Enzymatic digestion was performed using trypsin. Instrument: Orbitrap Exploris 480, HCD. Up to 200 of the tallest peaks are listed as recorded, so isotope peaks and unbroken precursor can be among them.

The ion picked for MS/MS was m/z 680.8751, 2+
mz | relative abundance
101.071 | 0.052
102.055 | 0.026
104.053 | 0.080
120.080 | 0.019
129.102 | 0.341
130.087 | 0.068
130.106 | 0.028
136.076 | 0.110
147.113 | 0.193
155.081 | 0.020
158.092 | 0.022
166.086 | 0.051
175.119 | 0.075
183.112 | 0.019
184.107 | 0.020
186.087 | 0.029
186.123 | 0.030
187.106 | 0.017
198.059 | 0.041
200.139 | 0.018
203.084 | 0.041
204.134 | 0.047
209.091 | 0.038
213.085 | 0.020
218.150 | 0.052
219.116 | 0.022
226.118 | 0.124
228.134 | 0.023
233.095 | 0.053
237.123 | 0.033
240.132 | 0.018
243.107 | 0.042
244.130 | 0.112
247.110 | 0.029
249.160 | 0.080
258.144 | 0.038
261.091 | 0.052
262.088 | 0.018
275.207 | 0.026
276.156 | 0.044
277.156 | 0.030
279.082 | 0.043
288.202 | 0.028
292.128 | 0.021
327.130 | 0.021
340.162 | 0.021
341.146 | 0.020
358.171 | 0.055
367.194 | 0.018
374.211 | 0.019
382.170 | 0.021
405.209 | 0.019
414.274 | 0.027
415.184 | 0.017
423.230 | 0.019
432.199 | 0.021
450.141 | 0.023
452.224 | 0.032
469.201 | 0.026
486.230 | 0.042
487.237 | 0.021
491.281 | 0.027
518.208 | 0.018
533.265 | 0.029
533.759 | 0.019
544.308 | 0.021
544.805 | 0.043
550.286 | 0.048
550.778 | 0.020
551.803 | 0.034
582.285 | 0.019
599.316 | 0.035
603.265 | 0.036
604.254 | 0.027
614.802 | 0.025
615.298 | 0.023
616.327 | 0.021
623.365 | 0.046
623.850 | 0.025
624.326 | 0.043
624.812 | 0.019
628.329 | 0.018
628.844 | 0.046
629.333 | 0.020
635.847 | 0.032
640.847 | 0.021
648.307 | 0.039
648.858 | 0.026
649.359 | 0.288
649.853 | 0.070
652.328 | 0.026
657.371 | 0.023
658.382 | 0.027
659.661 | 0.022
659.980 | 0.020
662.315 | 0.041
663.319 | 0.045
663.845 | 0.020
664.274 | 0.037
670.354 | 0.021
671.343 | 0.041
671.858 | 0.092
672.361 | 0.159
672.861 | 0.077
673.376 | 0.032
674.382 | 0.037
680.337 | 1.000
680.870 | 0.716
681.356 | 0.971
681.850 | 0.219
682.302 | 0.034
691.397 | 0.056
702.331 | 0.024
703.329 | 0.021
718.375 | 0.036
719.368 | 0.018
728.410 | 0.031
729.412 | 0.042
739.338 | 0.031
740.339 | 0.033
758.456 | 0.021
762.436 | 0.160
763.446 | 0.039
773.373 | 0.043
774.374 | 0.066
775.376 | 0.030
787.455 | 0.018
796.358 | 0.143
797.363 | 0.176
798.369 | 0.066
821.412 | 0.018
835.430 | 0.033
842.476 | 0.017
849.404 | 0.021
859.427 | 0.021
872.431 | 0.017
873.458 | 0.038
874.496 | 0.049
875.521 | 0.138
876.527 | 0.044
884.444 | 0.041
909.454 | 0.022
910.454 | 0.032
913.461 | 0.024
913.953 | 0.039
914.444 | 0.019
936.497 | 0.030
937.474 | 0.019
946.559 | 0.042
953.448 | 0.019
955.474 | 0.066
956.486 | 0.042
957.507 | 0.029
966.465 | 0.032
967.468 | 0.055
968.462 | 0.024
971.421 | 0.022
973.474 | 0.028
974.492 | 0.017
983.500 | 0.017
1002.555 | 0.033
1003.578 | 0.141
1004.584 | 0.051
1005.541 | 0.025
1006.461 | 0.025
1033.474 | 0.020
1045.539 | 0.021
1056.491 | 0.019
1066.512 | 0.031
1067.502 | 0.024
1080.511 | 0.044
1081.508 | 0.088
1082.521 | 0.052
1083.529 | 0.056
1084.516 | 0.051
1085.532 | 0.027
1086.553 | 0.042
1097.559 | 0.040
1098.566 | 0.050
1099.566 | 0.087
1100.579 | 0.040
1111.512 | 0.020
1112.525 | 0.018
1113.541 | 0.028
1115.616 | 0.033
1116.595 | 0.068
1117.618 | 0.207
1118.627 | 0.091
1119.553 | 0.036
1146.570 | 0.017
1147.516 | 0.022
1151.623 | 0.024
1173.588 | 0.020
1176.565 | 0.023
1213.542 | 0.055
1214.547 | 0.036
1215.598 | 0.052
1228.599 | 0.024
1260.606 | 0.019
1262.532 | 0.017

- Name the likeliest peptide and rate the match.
  DKNGAIASLSSVAK 0.99

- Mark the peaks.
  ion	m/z
y1	147.113
y2	218.150
y5	491.281
y7	691.397
y8	762.436
y9	875.521
y10	946.559
y11	1003.578
y12	1117.618
y13(2+)	623.365
b2	244.130
b3	358.171
b5	486.230
b6	599.316
b7	670.354
b10	957.507
y1-H2O	129.102
y1-NH3	130.087
y2-H2O	200.139
y7-NH3	674.382
b2-H2O	226.118
b3-H2O	340.162
b3-NH3	341.146
b5-NH3	469.201
b6-NH3	582.285
p-NH3(2+)	672.361
p(2+)	680.870
internal-SVA-H2O	240.132
internal-NGA	243.107
internal-SVA	258.144
y1-H2O 13C	130.106
b5 13C	487.237
p-NH3(2+) 13C	672.861
y8 13C	763.446
y9 13C	876.527
y11 13C	1004.584
y12 13C	1118.627
Probable second peptide in the scan: M[Oxidation]MNGIGGSGDFTR (2+), giving y1 175.119, b2 279.082, y7 739.338, y8 796.358, y10 966.465, y11 1080.511